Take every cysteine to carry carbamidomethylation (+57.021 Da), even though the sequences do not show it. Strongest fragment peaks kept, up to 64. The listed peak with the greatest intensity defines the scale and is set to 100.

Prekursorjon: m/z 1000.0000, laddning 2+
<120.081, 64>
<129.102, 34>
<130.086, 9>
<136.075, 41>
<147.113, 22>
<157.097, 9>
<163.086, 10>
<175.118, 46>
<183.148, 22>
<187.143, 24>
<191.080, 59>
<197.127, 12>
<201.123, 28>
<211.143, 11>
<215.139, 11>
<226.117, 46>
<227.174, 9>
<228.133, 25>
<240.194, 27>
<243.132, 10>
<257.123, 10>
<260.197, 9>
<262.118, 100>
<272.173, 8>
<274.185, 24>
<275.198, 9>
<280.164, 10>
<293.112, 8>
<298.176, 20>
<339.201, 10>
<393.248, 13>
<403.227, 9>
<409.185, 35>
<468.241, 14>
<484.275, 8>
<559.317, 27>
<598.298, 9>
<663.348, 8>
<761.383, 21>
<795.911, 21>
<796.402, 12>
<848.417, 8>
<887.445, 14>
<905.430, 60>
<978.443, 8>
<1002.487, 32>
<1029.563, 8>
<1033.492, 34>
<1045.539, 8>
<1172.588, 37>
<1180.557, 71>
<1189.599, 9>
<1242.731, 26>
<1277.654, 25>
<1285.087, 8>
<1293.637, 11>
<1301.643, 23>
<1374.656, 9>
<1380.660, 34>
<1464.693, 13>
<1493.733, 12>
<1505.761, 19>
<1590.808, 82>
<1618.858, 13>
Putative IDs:
  (+43.01)-FAFPLSLFQGSSDGVEVR (confidence 99%)
Modified residues: carbamylation on the N-terminus; Molecular formula: C91H135N23O28; Monoisotopic mass: 1997.9847 Da; From protein: Translation initiation factor eIF2B subunit epsilon (EIF2B5, Q13144); Position in protein: 224-241; Species: Homo sapiens; Neutral mass: 1997.985 Da; Stretches of unproven order: S12-D13, G14-V15
Fragment assignments:
mz,ion
175.118,y1+
274.185,y2+
403.227,y3+
559.317,y5+
761.383,y7+
848.417,y8+
905.430,y9+
1033.492,y10+
1180.557,y11+
1293.637,y12+
1380.660,y13+
1493.733,y14+
1590.808,y15+
795.911,y15++
191.080,b1+
262.118,b2+
409.185,b3+
163.086,a1+
129.102,int. GV-CO
157.097,int. GV
183.148,int. PL-CO
201.123,int. LS
211.143,int. PL
280.164,int. PLS-H2O
298.176,int. PLS
120.081,imm F

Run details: The sample was taken from Homo sapiens. The protease used was trypsin. Fragment ions were generated by HCD.